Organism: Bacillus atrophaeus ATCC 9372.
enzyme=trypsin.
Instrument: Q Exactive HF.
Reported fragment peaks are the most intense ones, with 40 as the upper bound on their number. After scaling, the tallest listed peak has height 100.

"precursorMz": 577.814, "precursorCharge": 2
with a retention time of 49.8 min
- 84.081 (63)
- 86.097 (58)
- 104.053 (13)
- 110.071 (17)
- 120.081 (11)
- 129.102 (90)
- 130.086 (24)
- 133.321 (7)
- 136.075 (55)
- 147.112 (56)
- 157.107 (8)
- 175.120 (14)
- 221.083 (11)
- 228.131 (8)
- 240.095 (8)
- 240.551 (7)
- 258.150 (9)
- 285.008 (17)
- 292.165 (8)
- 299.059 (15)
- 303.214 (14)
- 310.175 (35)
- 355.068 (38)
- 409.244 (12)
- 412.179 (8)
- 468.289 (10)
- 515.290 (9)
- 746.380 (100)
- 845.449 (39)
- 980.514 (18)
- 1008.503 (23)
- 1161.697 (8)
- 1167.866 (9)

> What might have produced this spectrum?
{"RTPLYDVYK": "confident, 99%"}

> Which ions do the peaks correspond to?
746.380	b6
129.102	y1-H2O
84.081	Imm-K-NH3
86.097	Imm-L/I
147.112	y1
136.075	Imm-Y
845.449	b7
310.175	y2
130.086	y1-NH3
1008.503	b8
980.514	y8-H2O
409.244	y3
468.289	b4
292.165	y2-H2O

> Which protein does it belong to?
Aminomethyltransferase (gcvT, A0ABN3ZFM5), residues 4 to 12.

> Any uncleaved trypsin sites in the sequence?
n = 1; after R1.